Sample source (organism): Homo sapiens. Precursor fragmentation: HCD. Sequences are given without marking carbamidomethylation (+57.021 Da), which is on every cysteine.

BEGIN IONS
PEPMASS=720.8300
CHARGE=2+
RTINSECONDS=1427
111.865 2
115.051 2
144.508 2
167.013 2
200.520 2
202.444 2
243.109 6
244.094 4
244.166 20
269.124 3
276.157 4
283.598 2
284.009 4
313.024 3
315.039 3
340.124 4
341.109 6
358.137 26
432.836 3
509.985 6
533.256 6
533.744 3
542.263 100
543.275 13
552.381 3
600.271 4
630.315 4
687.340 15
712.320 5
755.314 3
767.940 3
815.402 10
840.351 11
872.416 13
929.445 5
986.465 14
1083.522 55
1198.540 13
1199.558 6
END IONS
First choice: GGQDPGGGQGSGGGQPK
Confidence: 99%
Mods: none
Calculated monoisotopic mass: 1439.6389 Da
Precursor mass error: +4.5 ppm
Explained intensity: 79%
Cleavages seen: 10 of 16
From protein: RELT-like protein 2 (RELL2, Q8NC24)
Species: Homo sapiens
What each peak is: 244.17: y2, 630.32: y7, 687.34: y8, 815.40: y9, 872.42: y10, 929.45: y11, 986.47: y12, 1083.52: y13, 542.26: y13++, 1198.54: y14, 115.05: b2, 243.11: b3, 358.14: b4, 533.26: y13-H2O++, 340.12: b4-H2O, 341.11: b4-NH3, 712.32: prec-NH3++, 244.09: internal-QD, 269.12: internal-PGGG